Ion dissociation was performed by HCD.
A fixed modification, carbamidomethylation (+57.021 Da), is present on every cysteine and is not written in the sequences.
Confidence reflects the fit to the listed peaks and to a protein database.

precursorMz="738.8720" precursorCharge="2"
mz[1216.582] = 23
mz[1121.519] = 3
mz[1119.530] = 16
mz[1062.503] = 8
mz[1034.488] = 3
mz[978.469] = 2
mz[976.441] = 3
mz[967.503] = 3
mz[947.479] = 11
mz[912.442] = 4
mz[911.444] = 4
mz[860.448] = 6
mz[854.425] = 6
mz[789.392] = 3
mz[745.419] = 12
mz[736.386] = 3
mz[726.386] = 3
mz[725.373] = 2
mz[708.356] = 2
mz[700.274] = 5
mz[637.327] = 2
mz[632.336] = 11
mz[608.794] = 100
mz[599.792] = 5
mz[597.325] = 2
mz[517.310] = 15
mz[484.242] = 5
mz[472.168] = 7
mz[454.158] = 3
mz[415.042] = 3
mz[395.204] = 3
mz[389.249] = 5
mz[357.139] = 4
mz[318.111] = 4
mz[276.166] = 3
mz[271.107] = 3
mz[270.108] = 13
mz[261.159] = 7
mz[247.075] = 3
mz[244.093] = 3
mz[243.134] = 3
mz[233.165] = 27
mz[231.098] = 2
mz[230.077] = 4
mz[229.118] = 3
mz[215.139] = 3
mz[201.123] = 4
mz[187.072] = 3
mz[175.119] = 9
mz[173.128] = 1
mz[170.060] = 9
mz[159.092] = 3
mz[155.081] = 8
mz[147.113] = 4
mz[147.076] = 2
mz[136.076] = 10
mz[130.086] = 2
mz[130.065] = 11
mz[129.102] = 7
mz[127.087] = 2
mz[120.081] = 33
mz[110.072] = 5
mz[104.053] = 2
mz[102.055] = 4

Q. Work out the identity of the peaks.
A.
y1 175.119
y2 276.166
y3 389.249
y4 517.310
y5 632.336
y6 745.419
y7 860.448
y8 947.479
y9 1062.503
y10 1119.530
y11 1216.582
y11 2+ 608.794
b2 261.159
y11-H2O 2+ 599.792
a2 233.165
PG-CO internal 127.087
PG internal 155.081
DL-CO internal 201.123
LT internal 215.139
DL internal 229.118
DQ internal 244.093
PGD internal 270.108
PGDS internal 357.139
PGDSD internal 472.168
imm F 120.081

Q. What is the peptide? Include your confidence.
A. FLPGDSDLDQLTR
Chance of being right: 99%

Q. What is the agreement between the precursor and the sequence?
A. The calculated value is m/z 738.8701, and the resulting error is +2.6 ppm.

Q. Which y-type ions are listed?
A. y1, y2, y3, y4, y5, y6, y7, y8, y9, y10 and y11.

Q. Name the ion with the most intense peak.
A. You are looking at y11 2+ at m/z 608.794, which corresponds to the last 11 residues (PGDSDLDQLTR), charge 2+.

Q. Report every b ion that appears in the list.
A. b2.